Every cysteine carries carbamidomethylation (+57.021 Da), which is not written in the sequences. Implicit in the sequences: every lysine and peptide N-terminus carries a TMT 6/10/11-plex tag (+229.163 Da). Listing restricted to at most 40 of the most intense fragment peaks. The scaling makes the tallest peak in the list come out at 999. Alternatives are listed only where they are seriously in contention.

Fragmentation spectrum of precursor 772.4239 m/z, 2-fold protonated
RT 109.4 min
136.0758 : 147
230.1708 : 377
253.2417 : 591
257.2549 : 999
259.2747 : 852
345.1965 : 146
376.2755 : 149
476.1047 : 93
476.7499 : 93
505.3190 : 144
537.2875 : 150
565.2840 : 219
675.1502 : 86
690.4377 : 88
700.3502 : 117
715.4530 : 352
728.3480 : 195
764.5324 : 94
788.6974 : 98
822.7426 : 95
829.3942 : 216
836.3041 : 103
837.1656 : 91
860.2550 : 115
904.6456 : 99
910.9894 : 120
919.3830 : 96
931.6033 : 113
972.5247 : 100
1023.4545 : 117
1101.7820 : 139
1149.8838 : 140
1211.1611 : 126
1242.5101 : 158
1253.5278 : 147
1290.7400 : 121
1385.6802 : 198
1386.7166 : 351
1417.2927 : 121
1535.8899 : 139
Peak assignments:
intact tag	230.1708
y4	715.4530
b3	565.2840
b5	829.3942
b4	728.3480
a3	537.2875
y1	376.2755
Imm-Y	136.0758
b1	345.1965
y2	505.3190
a4	700.3502
Sequence: DGYYTPIEK
P(correct): 0.99
Modifications: only the fixed ones; Chemical formula: C66[13C]8H112N12[15N]2O21; Error: -0.2 ppm; Explained intensity: 28%; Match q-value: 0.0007; From protein: ATP-dependent RNA helicase DOB1 (MGAL_10B048401, A0A8B6BZH3); Measured neutral mass: 1542.833 Da; Residues whose order the peaks leave open: G2-Y3, P6-I7

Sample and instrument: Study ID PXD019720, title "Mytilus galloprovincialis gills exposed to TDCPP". Material from Mytilus galloprovincialis was analysed. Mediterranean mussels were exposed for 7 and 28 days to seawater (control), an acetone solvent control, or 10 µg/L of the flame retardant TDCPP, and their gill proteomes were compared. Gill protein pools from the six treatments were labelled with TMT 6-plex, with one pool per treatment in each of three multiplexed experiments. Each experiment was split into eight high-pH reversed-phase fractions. The sample: run type: fraction series; material: gills; mixed conditions: control, solvent control (acetone) and TDCPP 10 µg/L at 7 and 28 days; extract: high pH reversed-phase peptide fraction; fraction: fraction 3. Protease used: trypsin. The instrument was LTQ Orbitrap Elite.